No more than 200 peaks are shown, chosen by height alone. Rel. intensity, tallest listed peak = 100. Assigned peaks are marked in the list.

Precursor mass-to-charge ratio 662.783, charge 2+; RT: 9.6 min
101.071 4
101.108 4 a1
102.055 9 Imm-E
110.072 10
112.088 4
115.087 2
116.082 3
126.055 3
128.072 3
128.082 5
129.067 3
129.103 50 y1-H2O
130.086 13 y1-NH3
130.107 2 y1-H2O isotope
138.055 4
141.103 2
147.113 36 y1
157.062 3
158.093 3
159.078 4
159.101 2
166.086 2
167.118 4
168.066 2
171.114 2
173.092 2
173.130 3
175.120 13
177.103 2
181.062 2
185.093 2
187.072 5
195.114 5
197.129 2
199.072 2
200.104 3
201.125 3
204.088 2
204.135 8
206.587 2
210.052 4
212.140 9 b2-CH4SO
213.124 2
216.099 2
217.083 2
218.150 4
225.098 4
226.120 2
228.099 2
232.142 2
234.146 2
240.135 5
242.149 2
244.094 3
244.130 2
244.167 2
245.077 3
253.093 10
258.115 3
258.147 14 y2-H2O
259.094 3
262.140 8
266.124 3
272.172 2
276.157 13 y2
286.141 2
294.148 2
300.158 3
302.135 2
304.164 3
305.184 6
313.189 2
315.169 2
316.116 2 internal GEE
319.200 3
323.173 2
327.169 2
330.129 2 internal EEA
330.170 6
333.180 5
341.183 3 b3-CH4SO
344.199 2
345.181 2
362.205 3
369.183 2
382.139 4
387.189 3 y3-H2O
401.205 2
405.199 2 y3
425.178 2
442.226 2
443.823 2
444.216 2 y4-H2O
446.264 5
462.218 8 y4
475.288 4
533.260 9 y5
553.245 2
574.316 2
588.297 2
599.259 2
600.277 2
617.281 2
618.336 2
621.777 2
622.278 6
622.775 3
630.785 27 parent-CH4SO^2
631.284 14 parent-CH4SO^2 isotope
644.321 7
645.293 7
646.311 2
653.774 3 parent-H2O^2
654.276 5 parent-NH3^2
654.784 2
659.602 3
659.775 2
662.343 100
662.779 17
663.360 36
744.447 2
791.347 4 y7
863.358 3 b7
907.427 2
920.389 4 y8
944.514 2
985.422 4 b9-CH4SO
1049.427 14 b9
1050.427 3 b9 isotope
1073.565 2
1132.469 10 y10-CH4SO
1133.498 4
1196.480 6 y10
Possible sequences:
1) KM[Oxidation]EEEEAGEEK (confident, 99%)
Formula: C52H85N13O25S
Theoretical neutral mass: 1323.5500 Da
Intensity explained: 37%
Bond coverage: 8 of 10
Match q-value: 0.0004
Protein match: U3 small nucleolar ribonucleoprotein protein MPP10 (CELE_Y75B8A.7, Q9XW58)
Taxon: Caenorhabditis elegans
Observed mass: 1323.551 Da

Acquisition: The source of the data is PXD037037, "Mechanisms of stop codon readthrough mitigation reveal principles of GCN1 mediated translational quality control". Species listed for the study: Caenorhabditis elegans and Homo sapiens. Digest: trypsin. Recorded with HCD fragmentation (instrument: Q Exactive HF).